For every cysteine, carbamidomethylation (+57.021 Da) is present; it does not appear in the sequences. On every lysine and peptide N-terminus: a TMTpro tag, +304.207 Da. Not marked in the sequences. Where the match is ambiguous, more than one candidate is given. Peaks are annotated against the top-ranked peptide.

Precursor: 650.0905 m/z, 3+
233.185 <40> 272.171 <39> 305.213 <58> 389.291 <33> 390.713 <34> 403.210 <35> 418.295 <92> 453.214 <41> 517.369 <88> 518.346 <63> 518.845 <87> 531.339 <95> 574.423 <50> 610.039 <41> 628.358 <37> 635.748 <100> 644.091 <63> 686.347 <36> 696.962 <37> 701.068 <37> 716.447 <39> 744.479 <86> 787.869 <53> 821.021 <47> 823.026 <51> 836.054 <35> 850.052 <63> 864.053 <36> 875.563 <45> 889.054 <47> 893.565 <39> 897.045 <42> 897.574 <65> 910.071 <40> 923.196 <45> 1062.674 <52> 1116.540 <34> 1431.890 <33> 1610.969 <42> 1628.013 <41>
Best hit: unassigned

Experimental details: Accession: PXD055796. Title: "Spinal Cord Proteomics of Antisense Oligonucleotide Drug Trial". Source species: Homo sapiens. Recorded for this sample: run type: fraction series; material: spinal cord tissue; extract: high-pH reversed-phase peptide fraction; fraction: 62. The sample was digested using trypsin. The instrument was Orbitrap Astral, and the fragmentation method was HCD.